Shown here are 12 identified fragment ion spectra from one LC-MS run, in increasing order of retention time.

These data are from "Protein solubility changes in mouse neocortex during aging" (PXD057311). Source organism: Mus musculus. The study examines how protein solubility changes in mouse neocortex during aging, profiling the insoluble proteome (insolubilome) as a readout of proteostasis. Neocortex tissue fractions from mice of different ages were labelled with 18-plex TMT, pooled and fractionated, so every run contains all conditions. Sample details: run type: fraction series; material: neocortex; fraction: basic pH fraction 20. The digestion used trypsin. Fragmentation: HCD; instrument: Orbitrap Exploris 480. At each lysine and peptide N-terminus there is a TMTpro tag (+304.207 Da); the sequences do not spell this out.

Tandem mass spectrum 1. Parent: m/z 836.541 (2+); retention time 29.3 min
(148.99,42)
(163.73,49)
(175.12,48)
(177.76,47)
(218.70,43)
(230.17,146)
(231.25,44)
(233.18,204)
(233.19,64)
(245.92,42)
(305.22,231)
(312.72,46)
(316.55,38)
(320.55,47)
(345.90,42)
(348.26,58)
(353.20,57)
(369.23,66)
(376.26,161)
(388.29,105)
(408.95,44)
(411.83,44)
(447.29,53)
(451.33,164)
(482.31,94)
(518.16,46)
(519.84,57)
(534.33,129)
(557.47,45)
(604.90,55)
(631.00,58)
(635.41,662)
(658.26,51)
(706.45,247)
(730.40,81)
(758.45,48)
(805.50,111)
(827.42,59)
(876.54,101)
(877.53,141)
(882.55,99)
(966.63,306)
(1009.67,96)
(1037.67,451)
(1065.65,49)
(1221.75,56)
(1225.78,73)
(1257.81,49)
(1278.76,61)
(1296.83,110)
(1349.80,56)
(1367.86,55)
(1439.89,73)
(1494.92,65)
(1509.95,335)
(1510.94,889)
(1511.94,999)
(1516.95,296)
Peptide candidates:
#1 AASKAPSK - 0.98
Elemental formula: C56[13C]21H133N13[15N]6O20
Peak assignments:
mz,ion
305.22,cleaved tag
348.26,a1
376.26,b1
447.29,b2
451.33,y1
534.33,b3
635.41,y3
706.45,y4
966.63,b4
1009.67,a5
1037.67,b5
1221.75,b7
1225.78,y6
1296.83,y7

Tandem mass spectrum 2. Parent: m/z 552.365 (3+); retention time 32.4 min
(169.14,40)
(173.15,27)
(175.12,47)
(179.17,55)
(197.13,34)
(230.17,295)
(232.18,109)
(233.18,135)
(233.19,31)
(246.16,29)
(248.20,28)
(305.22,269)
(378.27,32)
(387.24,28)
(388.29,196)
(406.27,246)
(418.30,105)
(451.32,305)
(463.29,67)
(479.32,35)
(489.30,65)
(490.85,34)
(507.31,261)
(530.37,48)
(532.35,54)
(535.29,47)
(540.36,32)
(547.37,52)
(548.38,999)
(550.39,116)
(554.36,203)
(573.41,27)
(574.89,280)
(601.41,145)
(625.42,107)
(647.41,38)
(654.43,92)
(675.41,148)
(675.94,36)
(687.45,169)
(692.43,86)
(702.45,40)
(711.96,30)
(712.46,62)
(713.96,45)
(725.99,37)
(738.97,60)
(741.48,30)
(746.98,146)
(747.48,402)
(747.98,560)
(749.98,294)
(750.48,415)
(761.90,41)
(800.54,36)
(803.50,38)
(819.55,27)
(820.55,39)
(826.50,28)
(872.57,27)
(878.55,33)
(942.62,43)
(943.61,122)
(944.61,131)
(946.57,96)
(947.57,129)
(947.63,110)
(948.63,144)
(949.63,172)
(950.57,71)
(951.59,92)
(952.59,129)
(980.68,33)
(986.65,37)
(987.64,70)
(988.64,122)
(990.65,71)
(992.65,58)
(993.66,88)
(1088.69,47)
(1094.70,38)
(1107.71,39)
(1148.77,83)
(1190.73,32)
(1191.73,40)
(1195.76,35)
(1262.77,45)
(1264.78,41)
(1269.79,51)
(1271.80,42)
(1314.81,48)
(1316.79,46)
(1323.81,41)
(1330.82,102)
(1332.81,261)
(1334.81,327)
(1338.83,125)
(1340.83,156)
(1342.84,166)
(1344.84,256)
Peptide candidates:
#1 TTPAKPK - 0.95
Elemental formula: C57[13C]21H134N12[15N]6O19
From protein: Cytospin-B (Specc1, Q5SXY1)
Peak assignments:
mz,ion
305.22,cleaved tag
378.27,a1
406.27,b1
451.32,y1
479.32,a2
489.30,b2-H2O
490.85,y3^2+
507.31,b2
530.37,y2-H2O
548.38,y2
554.36,b5^2+
574.89,y5^2+
601.41,internal PAK
625.42,y6^2+
647.41,a4
675.41,b4
702.45,internal TPAK
980.68,y3
1107.71,b5
1148.77,y5

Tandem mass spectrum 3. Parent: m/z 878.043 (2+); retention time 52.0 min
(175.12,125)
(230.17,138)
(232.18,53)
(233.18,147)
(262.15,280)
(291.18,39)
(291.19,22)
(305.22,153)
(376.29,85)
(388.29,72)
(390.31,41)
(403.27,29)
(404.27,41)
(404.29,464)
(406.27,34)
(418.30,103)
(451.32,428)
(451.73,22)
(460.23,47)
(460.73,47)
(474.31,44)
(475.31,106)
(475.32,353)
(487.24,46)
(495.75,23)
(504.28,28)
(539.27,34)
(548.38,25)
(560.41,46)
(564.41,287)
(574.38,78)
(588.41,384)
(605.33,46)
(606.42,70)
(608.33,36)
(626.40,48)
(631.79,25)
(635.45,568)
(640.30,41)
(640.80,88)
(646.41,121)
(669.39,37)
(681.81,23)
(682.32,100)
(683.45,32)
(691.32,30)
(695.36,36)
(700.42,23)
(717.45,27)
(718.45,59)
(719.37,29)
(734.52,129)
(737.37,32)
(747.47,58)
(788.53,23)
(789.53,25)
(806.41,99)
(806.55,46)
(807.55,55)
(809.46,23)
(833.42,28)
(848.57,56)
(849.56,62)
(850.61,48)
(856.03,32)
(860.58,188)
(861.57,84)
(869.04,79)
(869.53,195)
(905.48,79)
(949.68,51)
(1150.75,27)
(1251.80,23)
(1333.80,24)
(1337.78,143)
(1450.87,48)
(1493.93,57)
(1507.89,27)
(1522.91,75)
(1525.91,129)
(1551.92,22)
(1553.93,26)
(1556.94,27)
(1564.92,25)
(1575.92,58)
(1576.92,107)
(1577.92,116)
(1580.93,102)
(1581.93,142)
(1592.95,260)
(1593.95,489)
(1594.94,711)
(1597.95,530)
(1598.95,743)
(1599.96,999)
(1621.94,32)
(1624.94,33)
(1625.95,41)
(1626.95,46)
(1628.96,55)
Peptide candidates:
#1 IKVSNTLESR - 0.90
Elemental formula: C64[13C]14H137N17[15N]4O23
Peak assignments:
mz,ion
175.12,y1
262.15,y2
305.22,cleaved tag
390.31,a1
418.30,b1
504.28,y4
605.33,y5
626.40,b6^2+
669.39,y9^2+
719.37,y6
747.47,b8^2+
806.41,y7
850.61,b2
869.04,prec-H2O^2+
869.53,prec-NH3^2+
905.48,y8
949.68,b3
1150.75,b5
1251.80,b6
1337.78,y9
1493.93,b8

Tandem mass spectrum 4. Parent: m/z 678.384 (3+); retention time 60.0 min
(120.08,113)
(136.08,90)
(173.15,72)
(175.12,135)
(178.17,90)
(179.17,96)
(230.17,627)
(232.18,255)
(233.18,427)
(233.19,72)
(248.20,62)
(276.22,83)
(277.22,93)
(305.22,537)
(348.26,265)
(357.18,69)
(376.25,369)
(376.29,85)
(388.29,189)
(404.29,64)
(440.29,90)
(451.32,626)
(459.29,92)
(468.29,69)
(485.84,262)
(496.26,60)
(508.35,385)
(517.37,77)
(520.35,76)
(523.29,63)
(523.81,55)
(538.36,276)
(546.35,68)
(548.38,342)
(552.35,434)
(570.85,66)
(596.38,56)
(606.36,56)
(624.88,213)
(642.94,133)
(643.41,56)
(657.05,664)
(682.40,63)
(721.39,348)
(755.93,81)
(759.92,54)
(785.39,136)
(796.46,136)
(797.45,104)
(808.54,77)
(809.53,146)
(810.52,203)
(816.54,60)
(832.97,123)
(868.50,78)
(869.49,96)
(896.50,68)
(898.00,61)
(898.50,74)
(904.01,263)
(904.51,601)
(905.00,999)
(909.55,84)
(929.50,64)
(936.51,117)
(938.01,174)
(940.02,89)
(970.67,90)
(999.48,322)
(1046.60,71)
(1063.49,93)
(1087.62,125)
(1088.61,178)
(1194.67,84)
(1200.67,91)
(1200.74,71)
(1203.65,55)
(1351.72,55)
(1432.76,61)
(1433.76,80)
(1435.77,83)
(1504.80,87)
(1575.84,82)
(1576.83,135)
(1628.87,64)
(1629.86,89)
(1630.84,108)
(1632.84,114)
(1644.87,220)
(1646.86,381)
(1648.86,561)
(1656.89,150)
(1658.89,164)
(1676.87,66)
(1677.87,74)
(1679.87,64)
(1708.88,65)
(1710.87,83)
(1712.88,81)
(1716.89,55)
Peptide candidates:
#1 AM(ox)FDYDKSK - 0.99
Elemental formula: C73[13C]21H148N14[15N]6O26S
From protein: Disks large homolog 2 (Dlg2, Q91XM9)
Peak assignments:
mz,ion
120.08,imm. F
136.08,imm. Y
305.22,cleaved tag
348.26,a1
376.25,b1
451.32,y1
459.29,b2-CH4SO
485.84,y3^2+
520.35,y2-H2O
523.29,b2
538.36,y2
606.36,b3-CH4SO
624.88,y5^2+
657.05,prec-CH4SO^3+
682.40,y6^2+
721.39,b4-CH4SO
755.93,y7^2+
785.39,b4
970.67,y3
999.48,b6-CH4SO
1063.49,b6

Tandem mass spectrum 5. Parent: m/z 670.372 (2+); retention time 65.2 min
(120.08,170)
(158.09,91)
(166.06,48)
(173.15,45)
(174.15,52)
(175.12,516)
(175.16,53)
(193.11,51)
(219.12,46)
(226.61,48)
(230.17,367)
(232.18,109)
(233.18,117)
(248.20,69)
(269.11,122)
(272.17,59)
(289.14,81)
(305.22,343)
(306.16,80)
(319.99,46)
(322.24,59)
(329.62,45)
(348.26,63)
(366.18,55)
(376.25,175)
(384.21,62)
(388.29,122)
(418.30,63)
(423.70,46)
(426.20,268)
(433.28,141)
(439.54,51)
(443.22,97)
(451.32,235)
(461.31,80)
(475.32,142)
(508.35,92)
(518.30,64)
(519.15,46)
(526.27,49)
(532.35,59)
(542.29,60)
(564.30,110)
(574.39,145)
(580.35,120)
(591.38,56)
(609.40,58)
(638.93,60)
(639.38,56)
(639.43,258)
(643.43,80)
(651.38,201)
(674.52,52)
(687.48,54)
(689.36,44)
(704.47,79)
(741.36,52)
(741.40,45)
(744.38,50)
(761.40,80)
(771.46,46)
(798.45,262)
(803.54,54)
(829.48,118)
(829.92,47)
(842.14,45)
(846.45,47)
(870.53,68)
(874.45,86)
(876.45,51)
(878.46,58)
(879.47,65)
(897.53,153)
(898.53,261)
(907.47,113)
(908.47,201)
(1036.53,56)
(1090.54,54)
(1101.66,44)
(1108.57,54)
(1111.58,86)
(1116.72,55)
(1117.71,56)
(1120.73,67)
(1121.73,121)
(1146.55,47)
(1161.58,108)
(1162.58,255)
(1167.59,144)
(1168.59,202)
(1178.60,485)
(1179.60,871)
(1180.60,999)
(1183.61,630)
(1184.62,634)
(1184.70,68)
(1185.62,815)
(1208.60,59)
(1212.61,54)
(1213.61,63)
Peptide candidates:
#1 QFAFVHMR - 0.99
Elemental formula: C56[13C]7H95N15[15N]2O13S
Peak assignments:
mz,ion
120.08,imm. F
158.09,y1-NH3
175.12,y1
289.14,y2-NH3
305.22,cleaved tag
306.16,y2
426.20,y3-NH3
433.28,b1
443.22,y3
542.29,y4
580.35,b2
651.38,b3
689.36,y5
798.45,b4
897.53,b5
907.47,y7

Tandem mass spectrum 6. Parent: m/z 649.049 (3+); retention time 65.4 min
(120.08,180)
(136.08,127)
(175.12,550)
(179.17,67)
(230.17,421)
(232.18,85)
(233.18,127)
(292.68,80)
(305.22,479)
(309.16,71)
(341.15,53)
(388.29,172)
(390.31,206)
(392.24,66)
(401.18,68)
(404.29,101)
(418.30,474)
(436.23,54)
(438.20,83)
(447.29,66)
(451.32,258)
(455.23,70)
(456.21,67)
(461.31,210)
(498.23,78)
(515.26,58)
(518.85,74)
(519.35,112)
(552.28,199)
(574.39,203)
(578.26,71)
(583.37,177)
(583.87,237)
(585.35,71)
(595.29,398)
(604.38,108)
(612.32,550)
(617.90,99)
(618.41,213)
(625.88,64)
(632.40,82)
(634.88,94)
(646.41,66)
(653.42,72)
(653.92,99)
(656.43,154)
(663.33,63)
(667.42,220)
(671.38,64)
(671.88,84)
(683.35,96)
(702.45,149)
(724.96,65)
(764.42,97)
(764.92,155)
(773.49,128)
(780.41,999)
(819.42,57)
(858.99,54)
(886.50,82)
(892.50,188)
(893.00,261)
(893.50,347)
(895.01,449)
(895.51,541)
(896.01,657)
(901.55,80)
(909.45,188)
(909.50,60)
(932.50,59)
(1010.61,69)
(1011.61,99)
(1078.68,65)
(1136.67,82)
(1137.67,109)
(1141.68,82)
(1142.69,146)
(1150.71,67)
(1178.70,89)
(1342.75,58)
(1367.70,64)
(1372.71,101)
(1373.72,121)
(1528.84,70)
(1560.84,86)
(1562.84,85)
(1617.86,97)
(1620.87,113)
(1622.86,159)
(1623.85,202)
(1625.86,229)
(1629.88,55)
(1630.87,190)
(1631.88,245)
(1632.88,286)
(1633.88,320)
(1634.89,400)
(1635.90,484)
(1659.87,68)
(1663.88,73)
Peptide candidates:
#1 IWKEPAPPNER - 0.99
Elemental formula: C77[13C]14H143N19[15N]4O23
From protein: Endoplasmic reticulum mannosyl-oligosaccharide 1,2-alpha-mannosidase (Man1b1, A2AJ15)
Peak assignments:
mz,ion
175.12,y1
305.22,cleaved tag
309.16,internal PPN
341.15,internal PNE
390.31,a1
401.18,y3-NH3
418.30,b1
438.20,internal PPNE
455.23,y8^2+
498.23,y4-NH3
515.26,y4
518.85,b3^2+
583.37,b4^2+
583.87,b4^2+ M+1
595.29,y5-NH3
604.38,b2
612.32,y5
667.42,b6^2+
671.38,y9^2+
671.88,y9^2+ M+1
683.35,y6
764.42,y10^2+
764.92,y10^2+ M+1
780.41,y7
909.45,y8

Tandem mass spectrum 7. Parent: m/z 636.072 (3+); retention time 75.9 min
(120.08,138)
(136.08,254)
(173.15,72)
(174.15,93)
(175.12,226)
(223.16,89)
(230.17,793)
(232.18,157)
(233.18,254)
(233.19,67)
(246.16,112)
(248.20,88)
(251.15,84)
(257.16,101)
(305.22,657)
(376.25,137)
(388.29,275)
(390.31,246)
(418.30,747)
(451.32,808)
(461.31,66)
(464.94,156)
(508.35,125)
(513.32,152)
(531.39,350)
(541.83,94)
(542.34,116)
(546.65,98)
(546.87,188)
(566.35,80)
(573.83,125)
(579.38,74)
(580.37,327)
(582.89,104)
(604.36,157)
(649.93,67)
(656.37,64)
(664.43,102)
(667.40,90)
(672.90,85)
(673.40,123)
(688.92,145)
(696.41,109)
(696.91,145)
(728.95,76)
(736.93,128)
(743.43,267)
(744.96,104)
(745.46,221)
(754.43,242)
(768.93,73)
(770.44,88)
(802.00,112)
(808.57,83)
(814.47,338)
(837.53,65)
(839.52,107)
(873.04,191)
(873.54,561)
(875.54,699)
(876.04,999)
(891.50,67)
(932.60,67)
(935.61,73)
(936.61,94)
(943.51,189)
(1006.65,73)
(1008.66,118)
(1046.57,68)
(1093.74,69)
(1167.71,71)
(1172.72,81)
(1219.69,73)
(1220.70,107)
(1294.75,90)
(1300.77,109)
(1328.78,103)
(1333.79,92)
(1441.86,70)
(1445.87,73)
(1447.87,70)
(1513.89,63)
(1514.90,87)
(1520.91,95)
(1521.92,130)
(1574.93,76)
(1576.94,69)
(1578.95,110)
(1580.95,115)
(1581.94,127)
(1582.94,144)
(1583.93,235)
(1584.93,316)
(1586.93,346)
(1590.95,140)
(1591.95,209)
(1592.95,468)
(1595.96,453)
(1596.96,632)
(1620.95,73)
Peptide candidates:
#1 IIKEAYEK - 0.99
Elemental formula: C70[13C]21H151N13[15N]6O23
From protein: Spartin (Spart, Q8R1X6)
Peak assignments:
mz,ion
136.08,imm. Y
305.22,cleaved tag
390.31,a1
418.30,b1
451.32,y1
531.39,b2
546.87,b4^2+
580.37,y2
743.43,y3
744.96,y7^2+
814.47,y4
943.51,y5

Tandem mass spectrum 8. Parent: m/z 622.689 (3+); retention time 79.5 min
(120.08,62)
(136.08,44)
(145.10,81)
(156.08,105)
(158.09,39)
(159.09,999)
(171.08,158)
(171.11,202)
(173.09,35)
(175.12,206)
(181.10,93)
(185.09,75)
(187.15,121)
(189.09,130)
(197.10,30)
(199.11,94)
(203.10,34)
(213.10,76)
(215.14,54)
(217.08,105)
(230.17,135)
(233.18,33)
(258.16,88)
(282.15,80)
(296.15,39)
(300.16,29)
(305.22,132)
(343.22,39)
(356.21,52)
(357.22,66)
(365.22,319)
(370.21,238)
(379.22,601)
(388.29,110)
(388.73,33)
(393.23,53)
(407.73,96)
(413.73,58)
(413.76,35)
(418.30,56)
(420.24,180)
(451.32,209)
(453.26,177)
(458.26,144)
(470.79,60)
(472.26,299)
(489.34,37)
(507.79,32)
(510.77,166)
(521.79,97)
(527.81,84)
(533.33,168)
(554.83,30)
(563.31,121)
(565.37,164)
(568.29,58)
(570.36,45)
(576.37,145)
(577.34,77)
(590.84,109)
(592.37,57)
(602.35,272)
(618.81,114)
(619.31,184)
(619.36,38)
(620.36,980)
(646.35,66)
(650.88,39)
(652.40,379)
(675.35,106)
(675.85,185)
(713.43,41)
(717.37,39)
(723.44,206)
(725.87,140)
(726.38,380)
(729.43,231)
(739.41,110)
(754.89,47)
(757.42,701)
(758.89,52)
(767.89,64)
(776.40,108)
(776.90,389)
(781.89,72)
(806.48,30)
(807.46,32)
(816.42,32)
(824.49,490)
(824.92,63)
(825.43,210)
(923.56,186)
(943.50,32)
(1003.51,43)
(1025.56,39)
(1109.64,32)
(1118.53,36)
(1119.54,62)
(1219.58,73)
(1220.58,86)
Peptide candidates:
#1 DLSHWVTASNK - 0.99
Elemental formula: C71[13C]14H134N18[15N]4O24
From protein: Synaptojanin-2 (Synj2, Q9D2G5)
Peak assignments:
mz,ion
145.10,internal TA-CO
159.09,imm. W
173.09,internal TA
305.22,cleaved tag
370.21,b4-H2O^2+
379.22,b4^2+
420.24,b1
451.32,y1
472.26,b5^2+
521.79,b6^2+
533.33,b2
563.31,b7-H2O^2+
565.37,y2
592.37,a3
602.35,b3-H2O
620.36,b3
652.40,y3
723.44,y4
729.43,a4
739.41,b4-H2O
757.42,b4
806.48,y5-H2O
807.46,y5-NH3
824.49,y5
923.56,y6
943.50,b5
1109.64,y7

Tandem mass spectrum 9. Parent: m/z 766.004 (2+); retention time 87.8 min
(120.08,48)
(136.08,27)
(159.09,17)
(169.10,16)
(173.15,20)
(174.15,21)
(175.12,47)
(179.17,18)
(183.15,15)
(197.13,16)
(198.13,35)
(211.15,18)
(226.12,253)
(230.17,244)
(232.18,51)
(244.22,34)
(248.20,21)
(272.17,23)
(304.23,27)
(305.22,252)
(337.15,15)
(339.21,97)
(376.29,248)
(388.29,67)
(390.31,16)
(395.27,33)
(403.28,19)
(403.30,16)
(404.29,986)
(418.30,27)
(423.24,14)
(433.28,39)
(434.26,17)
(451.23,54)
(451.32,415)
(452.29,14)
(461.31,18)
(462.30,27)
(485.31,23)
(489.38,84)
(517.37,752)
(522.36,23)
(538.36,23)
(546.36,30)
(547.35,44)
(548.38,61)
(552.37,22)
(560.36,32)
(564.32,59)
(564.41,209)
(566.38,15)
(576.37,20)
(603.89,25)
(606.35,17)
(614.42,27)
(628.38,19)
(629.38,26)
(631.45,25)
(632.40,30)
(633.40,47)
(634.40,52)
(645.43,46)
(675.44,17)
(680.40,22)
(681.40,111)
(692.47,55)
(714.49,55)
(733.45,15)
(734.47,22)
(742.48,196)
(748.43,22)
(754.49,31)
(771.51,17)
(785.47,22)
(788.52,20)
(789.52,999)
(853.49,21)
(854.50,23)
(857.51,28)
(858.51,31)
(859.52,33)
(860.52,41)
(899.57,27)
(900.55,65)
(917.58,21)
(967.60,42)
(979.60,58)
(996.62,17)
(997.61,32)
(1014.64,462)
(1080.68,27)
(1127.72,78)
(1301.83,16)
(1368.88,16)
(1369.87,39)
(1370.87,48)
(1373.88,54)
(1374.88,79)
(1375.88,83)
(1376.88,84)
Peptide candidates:
#1 VIPQPQIK - 0.99
Elemental formula: C59[13C]14H125N13[15N]4O17
From protein: Gem (Nuclear organelle) associated protein 4 (Gemin4, Q6P6L6)
Peak assignments:
mz,ion
183.15,internal IP-CO
198.13,internal PQ-CO
211.15,internal IP
226.12,internal PQ
305.22,cleaved tag
339.21,internal IPQ
376.29,a1
395.27,y4^2+
404.29,b1
451.23,internal PQPQ
451.32,y1
489.38,a2
517.37,b2
564.32,internal PQPQI
564.41,y2
614.42,b3
675.44,y3-NH3
692.47,y3
714.49,a4
742.48,b4
771.51,y4-H2O
789.52,y4
900.55,y5-NH3
917.58,y5
967.60,b6
997.61,y6-NH3
1014.64,y6
1080.68,b7
1127.72,y7

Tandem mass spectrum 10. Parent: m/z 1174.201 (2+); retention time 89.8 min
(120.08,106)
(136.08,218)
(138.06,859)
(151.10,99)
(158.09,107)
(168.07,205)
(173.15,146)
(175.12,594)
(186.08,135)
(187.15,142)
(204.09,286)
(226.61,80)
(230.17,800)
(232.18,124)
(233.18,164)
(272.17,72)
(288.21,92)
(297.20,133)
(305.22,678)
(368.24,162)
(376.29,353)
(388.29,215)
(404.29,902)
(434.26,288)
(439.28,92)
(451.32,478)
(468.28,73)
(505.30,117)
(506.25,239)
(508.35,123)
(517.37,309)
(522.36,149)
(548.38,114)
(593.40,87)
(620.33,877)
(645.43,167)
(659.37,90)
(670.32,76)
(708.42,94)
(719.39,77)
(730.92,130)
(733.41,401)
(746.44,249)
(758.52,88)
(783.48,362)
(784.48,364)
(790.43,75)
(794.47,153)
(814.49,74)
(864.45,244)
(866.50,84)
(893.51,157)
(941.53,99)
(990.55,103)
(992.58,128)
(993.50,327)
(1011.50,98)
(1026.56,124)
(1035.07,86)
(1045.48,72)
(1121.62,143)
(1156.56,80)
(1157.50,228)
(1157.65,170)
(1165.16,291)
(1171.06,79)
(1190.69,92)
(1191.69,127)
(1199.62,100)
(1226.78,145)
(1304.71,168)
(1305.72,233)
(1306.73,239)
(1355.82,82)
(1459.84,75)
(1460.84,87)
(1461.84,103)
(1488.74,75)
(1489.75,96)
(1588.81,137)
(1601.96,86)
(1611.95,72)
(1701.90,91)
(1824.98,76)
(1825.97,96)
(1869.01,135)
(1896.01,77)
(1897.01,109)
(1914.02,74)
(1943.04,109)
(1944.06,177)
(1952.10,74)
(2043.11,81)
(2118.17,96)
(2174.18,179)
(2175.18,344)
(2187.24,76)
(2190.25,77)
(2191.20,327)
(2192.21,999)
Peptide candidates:
#1 VINDFVEKGTQGK - 0.99
Elemental formula: C87[13C]21H178N20[15N]6O30
Peak assignments:
mz,ion
120.08,imm. F
305.22,cleaved tag
376.29,a1
404.29,b1
451.32,y1
508.35,y2
517.37,b2
746.44,b4
794.47,y5
893.51,b5
992.58,b6
1121.62,b7
1226.78,y6
1355.82,y7
1601.96,y9

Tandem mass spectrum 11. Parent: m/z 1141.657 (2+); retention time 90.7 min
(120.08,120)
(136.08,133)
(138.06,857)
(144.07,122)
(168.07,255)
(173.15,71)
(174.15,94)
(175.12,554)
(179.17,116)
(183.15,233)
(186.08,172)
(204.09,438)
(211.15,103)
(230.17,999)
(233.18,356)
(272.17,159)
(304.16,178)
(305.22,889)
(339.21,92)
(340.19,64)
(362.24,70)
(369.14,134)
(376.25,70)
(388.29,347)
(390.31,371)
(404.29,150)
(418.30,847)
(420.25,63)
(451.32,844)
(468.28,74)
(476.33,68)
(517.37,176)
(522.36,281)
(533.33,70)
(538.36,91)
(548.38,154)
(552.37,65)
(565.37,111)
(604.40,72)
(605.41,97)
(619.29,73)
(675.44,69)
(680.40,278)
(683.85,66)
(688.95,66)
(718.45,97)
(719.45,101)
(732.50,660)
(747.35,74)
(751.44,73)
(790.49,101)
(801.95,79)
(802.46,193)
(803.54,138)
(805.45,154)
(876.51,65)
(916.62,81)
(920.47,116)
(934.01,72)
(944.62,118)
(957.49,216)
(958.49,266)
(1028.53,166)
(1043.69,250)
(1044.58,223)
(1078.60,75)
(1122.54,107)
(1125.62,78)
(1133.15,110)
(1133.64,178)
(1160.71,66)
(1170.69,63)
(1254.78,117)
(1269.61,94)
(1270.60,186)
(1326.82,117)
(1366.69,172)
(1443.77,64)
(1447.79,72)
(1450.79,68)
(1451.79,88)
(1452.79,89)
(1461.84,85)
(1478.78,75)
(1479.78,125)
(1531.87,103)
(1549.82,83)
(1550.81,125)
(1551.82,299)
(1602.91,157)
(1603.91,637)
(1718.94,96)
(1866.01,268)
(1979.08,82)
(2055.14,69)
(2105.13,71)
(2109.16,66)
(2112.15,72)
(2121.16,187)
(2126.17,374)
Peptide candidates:
#1 IFDAAKAPIQWEER - 0.99
Elemental formula: C93[13C]14H166N22[15N]4O28
From protein: Isocitrate dehydrogenase [NAD] subunit alpha, mitochondrial (Idh3a, Q9D6R2)
Peak assignments:
mz,ion
120.08,imm. F
175.12,y1
304.16,y2
305.22,cleaved tag
390.31,a1
418.30,b1
565.37,b2
619.29,y4
680.40,b3
747.35,y5
751.44,b4
801.95,y11^2+
957.49,y7
1028.53,y8
1133.15,prec-NH3^2+
1133.64,prec-NH3^2+ M+1
1254.78,b6
1531.87,y10
1602.91,y11

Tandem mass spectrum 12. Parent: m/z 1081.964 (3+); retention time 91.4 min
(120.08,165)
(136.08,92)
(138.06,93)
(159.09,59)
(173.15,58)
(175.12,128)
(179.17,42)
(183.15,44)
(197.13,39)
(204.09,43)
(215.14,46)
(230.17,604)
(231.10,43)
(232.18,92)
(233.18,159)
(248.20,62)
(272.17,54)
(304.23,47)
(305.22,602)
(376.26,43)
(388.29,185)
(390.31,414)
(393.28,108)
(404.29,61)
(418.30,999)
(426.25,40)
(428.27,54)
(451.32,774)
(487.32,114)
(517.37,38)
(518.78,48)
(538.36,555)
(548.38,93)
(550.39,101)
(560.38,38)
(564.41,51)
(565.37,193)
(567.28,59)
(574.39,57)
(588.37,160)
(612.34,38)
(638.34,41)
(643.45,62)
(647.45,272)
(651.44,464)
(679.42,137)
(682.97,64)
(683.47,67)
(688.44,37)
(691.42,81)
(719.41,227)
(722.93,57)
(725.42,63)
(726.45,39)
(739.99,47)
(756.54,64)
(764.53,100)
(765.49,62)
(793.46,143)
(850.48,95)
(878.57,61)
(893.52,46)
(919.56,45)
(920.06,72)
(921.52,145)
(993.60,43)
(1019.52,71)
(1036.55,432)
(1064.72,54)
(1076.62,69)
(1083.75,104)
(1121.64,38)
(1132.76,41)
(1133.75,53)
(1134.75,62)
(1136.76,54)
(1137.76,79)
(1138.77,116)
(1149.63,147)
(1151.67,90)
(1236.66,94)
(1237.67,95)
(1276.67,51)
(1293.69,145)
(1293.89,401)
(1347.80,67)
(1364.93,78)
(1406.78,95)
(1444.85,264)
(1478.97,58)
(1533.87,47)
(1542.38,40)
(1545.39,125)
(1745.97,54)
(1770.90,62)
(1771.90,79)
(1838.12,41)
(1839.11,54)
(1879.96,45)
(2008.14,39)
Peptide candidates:
#1 IFNNGADLSGITEENAPLKLSK - 0.99
Elemental formula: C126[13C]21H242N30[15N]6O44
Peak assignments:
mz,ion
120.08,imm. F
197.13,internal IT-H2O
215.14,internal IT
231.10,internal TE
305.22,cleaved tag
390.31,a1
418.30,b1
451.32,y1
538.36,y2
565.37,b2
643.45,internal PLK
647.45,y6^2+
651.44,y3
679.42,b3
682.97,y7^2+
683.47,y7^2+ M+1
739.99,y8^2+
756.54,internal PLKL
793.46,b4
850.48,b5
893.52,a6
919.56,y11^2+
920.06,y11^2+ M+1
921.52,b6
1019.52,b7-NH3
1036.55,b7
1083.75,y4
1121.64,a8
1149.63,b8
1236.66,b9
1237.67,b9 M+1
1293.69,b10
1293.89,y6
1364.93,y7
1406.78,b11
1478.97,y8
1838.12,y11
1839.11,y11 M+1
1879.96,b15